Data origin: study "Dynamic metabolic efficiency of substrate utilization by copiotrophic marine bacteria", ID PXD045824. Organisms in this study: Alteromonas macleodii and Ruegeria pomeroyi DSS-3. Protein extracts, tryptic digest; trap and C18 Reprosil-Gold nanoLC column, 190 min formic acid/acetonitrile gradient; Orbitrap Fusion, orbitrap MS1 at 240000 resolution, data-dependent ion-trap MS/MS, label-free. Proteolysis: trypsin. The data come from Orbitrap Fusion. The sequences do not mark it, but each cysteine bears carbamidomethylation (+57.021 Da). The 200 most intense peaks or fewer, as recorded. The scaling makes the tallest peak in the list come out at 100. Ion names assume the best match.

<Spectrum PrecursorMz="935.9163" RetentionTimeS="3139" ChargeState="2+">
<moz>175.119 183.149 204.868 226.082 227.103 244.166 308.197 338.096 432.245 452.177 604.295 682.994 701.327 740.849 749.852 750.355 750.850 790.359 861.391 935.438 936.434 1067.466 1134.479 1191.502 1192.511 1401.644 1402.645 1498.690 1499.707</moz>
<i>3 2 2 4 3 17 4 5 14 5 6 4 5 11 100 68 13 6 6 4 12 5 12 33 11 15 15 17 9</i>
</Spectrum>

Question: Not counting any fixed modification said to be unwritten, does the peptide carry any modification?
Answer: No, nothing to report.

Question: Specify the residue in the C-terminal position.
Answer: Lysine, i.e. K.

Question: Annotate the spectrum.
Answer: 749.85 = y16²⁺, 750.36 = y16²⁺ isotope, 1191.50 = y13, 244.17 = y2, 1498.69 = y16, 1402.65 = y15 isotope, 1401.64 = y15, 432.25 = y4, 750.85 = y16²⁺ 2nd isotope, 1134.48 = y12, 740.85 = y16-H2O²⁺, 1192.51 = y13 isotope, 604.30 = y6, 861.39 = y9, 790.36 = y8, 701.33 = y15²⁺, 452.18 = b4-H2O, 226.08 = b2-H2O, 308.20 = PPL internal, 227.10 = EP internal

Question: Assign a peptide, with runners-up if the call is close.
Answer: ENEPPLGGSEAGEGDTSPK, probability 0.99

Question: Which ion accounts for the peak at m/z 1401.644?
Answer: The ion at m/z 1401.644 is y15, corresponding to the last 15 residues (PLGGSEAGEGDTSPK), charge 1+.